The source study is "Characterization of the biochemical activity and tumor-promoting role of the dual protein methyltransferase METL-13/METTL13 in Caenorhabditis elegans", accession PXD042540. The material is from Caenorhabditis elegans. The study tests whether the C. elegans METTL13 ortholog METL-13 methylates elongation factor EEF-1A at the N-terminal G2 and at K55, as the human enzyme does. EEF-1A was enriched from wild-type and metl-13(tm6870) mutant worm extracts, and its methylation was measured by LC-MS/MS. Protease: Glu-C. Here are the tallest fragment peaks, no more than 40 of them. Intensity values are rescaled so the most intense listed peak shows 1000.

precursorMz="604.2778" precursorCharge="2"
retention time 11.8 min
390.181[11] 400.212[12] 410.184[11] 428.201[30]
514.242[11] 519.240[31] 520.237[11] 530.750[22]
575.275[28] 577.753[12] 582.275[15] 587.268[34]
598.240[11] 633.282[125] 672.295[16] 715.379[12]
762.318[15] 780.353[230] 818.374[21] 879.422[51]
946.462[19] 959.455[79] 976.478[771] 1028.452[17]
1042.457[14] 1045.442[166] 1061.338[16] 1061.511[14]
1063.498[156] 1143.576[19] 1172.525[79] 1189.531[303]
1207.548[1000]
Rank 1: SGSPVFNEKNE - 99%
Molecular formula: C51H78N14O20 | Theoretical neutral mass: 1206.5517 Da | Precursor mass error: -8.8 ppm | Share of listed intensity explained: 46% | Protein: Glutamyl endopeptidase (sspA, P0C1U8) | Position in protein: 237-247 | Protein's organism: Staphylococcus aureus | Neutral mass: 1206.541 Da | Cleavage: one end was not made by the enzyme | Residues the ladder does not order: S1-G2
Labelled peaks: 519.240 y4, 633.282 y5, 780.353 y6, 879.422 y7, 976.478 y8, 1063.498 y9, 575.275 b6, 818.374 b8, 946.462 b9, 530.750 b10++, 959.455 y8-NH3, 672.295 b7-NH3, 715.379 int PVFNEK